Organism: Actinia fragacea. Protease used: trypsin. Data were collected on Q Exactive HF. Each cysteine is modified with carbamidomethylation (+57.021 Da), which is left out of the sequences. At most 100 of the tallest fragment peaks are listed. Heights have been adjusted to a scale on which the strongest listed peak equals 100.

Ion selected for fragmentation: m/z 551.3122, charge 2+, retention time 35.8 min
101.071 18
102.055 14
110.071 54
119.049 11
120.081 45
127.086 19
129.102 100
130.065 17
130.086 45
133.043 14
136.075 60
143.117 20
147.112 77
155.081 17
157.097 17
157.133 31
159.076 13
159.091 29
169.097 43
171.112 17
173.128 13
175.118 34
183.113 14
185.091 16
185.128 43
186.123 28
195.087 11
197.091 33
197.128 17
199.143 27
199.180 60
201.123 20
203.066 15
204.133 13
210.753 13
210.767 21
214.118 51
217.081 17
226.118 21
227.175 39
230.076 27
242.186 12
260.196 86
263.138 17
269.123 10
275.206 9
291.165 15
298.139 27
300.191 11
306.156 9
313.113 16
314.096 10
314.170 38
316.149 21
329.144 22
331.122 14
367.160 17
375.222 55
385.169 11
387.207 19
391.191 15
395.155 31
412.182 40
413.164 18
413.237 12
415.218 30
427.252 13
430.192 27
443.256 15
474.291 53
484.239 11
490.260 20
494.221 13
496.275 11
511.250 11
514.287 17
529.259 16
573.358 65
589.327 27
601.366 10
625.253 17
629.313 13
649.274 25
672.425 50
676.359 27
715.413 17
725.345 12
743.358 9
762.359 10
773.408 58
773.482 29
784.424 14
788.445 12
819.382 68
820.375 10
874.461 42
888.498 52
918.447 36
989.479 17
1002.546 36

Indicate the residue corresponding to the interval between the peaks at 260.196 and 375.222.
Observed difference: 115.026. Matching residue: aspartate (D). Residue mass: 115.027.

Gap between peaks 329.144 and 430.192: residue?
The gap is 101.048, which matches threonine (T), residue mass 101.048.

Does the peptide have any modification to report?
Nope.

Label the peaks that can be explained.
129.10 [y1-H2O], 130.09 [y1-NH3], 147.11 [y1], 186.12 [a2], 197.09 [b2-NH3], 214.12 [b2], 242.19 [y2-H2O], 260.20 [y2], 298.14 [int. DTV-H2O], 300.19 [int. TVV], 313.11 [int. NDT-H2O], 314.17 [int. VVD], 316.15 [int. DTV], 329.14 [b3], 331.12 [int. NDT], 375.22 [y3], 412.18 [b4-H2O], 413.16 [b4-NH3], 413.24 [int. VVVD], 415.22 [int. DTVV], 427.25 [int. VVDI], 430.19 [b4], 474.29 [y4], 511.25 [b5-H2O], 529.26 [b5], 573.36 [y5], 672.43 [y6], 773.48 [y7], 888.50 [y8], 1002.55 [y9]

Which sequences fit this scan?
VNDTVVVDIK
Confidence: near certain
Looks chimeric with: IAVGIDNESGK, 2+, precursor 551.79. Ions: 185.13 [b2], 204.13 [y2], 291.17 [y3], 649.27 [y6], 762.36 [y7], 819.38 [y8], 918.45 [y9], 989.48 [y10]